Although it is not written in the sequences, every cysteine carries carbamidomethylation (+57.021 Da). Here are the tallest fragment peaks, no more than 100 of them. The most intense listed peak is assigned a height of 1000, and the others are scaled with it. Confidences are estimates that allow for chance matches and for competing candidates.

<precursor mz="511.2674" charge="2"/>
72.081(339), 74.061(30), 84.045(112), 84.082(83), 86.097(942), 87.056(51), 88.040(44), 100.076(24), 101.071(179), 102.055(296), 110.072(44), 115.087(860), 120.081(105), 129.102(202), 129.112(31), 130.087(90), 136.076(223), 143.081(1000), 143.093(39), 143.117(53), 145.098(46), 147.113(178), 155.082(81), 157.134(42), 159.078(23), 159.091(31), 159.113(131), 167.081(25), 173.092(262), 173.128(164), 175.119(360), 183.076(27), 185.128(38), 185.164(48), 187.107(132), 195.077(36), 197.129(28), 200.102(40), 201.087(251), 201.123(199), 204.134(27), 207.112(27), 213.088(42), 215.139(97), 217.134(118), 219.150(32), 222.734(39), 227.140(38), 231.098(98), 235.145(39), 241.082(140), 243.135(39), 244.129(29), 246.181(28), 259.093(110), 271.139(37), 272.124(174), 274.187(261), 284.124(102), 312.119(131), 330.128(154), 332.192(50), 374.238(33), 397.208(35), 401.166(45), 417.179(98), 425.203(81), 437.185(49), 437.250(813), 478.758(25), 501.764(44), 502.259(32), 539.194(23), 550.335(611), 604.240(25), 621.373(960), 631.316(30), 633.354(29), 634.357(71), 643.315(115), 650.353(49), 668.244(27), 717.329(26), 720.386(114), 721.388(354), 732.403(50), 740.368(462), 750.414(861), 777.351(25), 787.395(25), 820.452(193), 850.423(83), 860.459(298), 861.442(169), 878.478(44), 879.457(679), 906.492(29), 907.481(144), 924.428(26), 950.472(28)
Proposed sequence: AAQ(deam)EALYVR 99%
Mods: deamidation on Q3
Molecular formula: C45H72N12O15
Matched intensity: 65%
Cleavages seen: 7 of 8
Matched peaks: 72.081 [immonium V], 84.045 [immonium E-H2O], 86.097 [immonium L/I], 102.055 [immonium E], 115.087 [a(2)], 129.112 [immonium R], 136.076 [immonium Y], 143.081 [b(2)], 157.134 [int(AL-CO)], 173.092 [int(AQ(deam)-CO)], 175.119 [y(1)], 185.128 [int(AL)], 201.087 [int(AQ(deam))], 231.098 [int(Q(deam)E-CO)], 241.082 [int(Q(deam)E-H2O)], 244.129 [a(3)], 259.093 [int(Q(deam)E)], 272.124 [b(3)], 274.187 [y(2)], 312.119 [int(AQ(deam)E-H2O)], 330.128 [int(AQ(deam)E)], 401.166 [b(4)], 437.250 [y(3)], 502.259 [precursor-H2O++], 550.335 [y(4)], 621.373 [y(5)], 732.403 [y(6)-H2O], 750.414 [y(6)], 861.442 [y(7)-H2O], 879.457 [y(7)]

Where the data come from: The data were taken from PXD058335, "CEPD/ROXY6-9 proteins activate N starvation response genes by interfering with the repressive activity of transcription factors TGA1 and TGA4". Source species: Arabidopsis thaliana. The sample: strain: Col-0; material: root; treatment: biotin 150 µM, 1 h; extract: streptavidin pull-down of biotinylated proteins. Proteolysis was carried out with trypsin. Spectrometer: Q Exactive HF. Fragments with a clear isotope pattern were recalculated as singly charged ions.